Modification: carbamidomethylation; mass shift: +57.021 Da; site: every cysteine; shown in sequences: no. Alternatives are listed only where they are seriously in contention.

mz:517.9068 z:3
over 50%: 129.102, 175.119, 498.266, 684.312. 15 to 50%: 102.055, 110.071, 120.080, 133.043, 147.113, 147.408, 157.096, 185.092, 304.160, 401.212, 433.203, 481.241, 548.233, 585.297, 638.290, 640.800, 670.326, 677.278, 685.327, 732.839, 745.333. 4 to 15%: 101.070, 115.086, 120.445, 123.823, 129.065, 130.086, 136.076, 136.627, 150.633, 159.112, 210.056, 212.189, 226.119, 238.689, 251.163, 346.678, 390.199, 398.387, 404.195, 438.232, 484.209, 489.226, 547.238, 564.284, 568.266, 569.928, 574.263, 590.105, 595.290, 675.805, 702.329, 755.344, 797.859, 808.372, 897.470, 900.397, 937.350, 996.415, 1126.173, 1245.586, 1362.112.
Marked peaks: 101.070 is imm. Q | 102.055 is imm. E | 110.071 is imm. H | 133.043 is imm. C(cam) | 157.096 is a(2) | 175.119 is y(1) | 185.092 is b(2) | 304.160 is y(2) | 401.212 is y(3) | 404.195 is b(7)²⁺ | 481.241 is y(4)-NH3 | 484.209 is b(8)²⁺ | 498.266 is y(4) | 568.266 is y(5)-NH3 | 585.297 is y(5) | 640.800 is y(10)²⁺ | 670.326 is b(6) | 675.805 is y(11)-NH3²⁺ | 684.312 is y(11)²⁺ | 732.839 is y(12)²⁺ | 745.333 is y(6) | 996.415 is y(8)
Potential peptides:
1. SPSQRNHCSPPER (confidence 99%)
Mods: only the fixed ones; Monoisotopic mass: 1550.7008 Da; Matched intensity: 52%; Measured neutral mass: 1550.699 Da

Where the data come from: Recorded for this sample: run type: standard. Fragmentation mode: HCD. The sample consists of synthetic peptides.